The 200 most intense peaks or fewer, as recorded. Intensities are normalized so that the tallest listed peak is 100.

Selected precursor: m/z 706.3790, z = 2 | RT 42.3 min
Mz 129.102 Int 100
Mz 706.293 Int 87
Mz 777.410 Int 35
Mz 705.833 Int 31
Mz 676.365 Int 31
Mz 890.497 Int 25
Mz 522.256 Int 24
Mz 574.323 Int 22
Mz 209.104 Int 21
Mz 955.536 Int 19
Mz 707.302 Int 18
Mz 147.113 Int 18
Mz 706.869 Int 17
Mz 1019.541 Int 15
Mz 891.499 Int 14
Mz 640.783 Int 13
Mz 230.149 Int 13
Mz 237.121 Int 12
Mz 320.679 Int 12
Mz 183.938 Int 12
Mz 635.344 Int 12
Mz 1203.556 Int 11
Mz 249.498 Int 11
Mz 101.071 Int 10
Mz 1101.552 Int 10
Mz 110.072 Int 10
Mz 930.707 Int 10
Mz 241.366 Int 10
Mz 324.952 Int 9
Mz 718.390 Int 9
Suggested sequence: YTKEITPALM(+15.99)TK
Estimated confidence: high
Mods: oxidation on M10; Molecular formula: C63H106N14O20S; Precursor error: +0.4 ppm; Matched intensity: 50%; From protein: Large ribosomal subunit protein uL5 (rplE, A0ABM5M3M0); Protein positions: 8-19; Precursor neutral mass: 1410.743 Da; Residues the ladder does not order: Y1-T2, P7-T11
Matched peaks:
mz,ion
129.102,y1-H2O
147.113,y1
230.149,y2-H2O
237.121,a2
522.256,b4
574.323,y10²⁺
635.344,b5
676.365,y6
777.410,y7
890.497,y8
891.499,y8+i
1019.541,y9

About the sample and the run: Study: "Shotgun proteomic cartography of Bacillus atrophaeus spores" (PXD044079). Sample: Bacillus atrophaeus ATCC 9372. The sample: strain: ATCC 9372; material: spores; extract: SDS-PAGE single band, trypsin digest. Cleaved with trypsin. Mass spectrometer: Q Exactive HF.